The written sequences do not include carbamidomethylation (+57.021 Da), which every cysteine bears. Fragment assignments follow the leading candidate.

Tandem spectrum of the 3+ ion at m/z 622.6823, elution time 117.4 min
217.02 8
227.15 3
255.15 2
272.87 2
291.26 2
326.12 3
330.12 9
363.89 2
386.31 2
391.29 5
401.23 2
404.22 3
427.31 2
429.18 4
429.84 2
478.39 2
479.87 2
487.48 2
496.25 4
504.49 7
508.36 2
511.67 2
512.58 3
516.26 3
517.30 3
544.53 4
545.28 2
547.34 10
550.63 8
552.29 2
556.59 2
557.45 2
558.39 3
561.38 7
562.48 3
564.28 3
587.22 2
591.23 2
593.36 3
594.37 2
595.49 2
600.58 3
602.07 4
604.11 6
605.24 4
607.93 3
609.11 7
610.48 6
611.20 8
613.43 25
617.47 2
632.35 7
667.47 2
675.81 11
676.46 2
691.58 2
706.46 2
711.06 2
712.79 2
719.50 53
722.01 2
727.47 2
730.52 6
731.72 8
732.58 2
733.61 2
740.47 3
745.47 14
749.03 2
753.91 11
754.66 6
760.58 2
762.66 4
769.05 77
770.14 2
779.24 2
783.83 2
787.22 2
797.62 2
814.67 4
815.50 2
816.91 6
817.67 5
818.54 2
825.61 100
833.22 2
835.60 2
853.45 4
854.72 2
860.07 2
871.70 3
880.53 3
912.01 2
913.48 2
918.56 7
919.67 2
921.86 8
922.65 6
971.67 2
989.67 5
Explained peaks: none made
Plausible peptides: none found
Precursor neutral mass: 1865.025 Da

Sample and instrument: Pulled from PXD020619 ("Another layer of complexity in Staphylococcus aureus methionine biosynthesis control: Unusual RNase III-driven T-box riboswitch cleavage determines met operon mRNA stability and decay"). The sample comes from Staphylococcus aureus subsp. aureus str. Newman. The sample: strain: Newman; material: cells; medium: chemically defined medium without methionine; treatment: methionine addition after methionine deprivation; dose: 10 mM methionine; time: 240 min after methionine addition; method: Orbitrap Elite, label-free. Digestion enzyme: trypsin. Which fragmentation method? CID. Fragments were measured at unit resolution, so match them within 0.5 m/z.